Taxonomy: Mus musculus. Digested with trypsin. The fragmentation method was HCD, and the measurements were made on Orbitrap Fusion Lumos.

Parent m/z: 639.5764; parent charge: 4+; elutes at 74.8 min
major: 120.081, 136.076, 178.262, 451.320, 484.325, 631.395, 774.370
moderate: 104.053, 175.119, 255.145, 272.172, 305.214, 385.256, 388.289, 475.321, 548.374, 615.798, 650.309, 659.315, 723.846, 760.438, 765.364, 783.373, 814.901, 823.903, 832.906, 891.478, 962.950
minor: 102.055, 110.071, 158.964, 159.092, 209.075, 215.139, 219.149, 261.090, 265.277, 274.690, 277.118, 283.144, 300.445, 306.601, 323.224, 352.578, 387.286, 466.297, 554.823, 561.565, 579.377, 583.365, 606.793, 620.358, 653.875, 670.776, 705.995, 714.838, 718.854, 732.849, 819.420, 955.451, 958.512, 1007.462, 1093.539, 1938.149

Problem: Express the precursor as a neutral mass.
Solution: That works out to 2554.276 Da: (m/z − 1.00728) × 4.

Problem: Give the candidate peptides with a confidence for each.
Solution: ESGEK[+304.2071]EEHSFTVMEFVLPR
P(correct): 99%

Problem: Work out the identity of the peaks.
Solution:
| m/z | ion |
|---|---|
| 631.395 | y5 |
| 774.370 | b11-H2O^2 |
| 120.081 | imm F |
| 484.325 | y4 |
| 760.438 | y6 |
| 385.256 | y3 |
| 823.903 | b12-H2O^2 |
| 272.172 | y2 |
| 832.906 | b12^2 |
| 175.119 | y1 |
| 104.053 | imm M |
| 255.145 | y2-NH3 |
| 305.214 | whole tag |
| 962.950 | b14^2 |
| 723.846 | b10-H2O^2 |
| 783.373 | b11^2 |
| 615.798 | b8^2 |
| 650.309 | b9-H2O^2 |
| 659.315 | b9^2 |
| 891.478 | y7 |
| 102.055 | a1 |
| 110.071 | imm H |
| 732.849 | b10^2 |
| 261.090 | internal ME |
| 606.793 | b8-H2O^2 |
| 1093.539 | b7 |
| 277.118 | internal EF |